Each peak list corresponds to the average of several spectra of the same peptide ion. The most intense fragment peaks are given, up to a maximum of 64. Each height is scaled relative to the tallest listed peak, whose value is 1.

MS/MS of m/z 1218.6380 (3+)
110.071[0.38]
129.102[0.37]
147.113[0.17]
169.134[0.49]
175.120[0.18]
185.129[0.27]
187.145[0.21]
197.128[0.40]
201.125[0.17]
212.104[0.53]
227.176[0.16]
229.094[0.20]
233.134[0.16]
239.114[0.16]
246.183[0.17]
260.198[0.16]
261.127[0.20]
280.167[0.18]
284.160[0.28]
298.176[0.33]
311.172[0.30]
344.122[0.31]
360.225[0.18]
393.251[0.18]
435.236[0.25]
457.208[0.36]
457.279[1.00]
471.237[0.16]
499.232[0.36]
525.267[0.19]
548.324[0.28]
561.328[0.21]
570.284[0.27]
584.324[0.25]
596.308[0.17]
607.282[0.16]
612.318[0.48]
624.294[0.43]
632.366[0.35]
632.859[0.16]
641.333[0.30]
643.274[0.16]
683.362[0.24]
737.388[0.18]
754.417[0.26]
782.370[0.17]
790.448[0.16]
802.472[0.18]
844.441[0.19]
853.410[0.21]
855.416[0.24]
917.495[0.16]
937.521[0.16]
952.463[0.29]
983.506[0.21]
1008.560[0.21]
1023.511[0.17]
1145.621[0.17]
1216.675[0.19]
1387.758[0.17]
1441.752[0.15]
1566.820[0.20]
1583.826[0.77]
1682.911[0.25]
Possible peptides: {"M[Oxidation]LTHIAGDKPVTILTATSGDTGAAVAHAFYGLPNVK": 0.90}
PTMs: oxidation on M1 | Molecular formula: C163H261N43O50S | Calculated monoisotopic mass: 3652.8923 Da | Protein match: Threonine synthase (thrC, P00934) | Residues: 117-152 | Order taken from the database: M1-L2, T3-H4, G7-D8, P10-V25, Y30-L32
Peak annotations: 110.071 -> Imm-H; 129.102 -> y1-H2O; 147.113 -> y1; 197.128 -> b2-CH4SO; 233.134 -> a2; 246.183 -> y2; 261.127 -> b2; 298.176 -> b3-CH4SO; 311.172 -> internal PNV; 360.225 -> y3; 435.236 -> b4-CH4SO; 457.279 -> y4; 471.237 -> a4; 499.232 -> b4; 548.324 -> b5-CH4SO; 584.324 -> a5; 612.318 -> b5; 683.362 -> b6; 790.448 -> y7; 855.416 -> b8; 937.521 -> y8; 983.506 -> b9; 1008.560 -> y9; 1145.621 -> y10; 1216.675 -> y11

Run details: Sample origin: Escherichia coli. Fragmentation = HCD.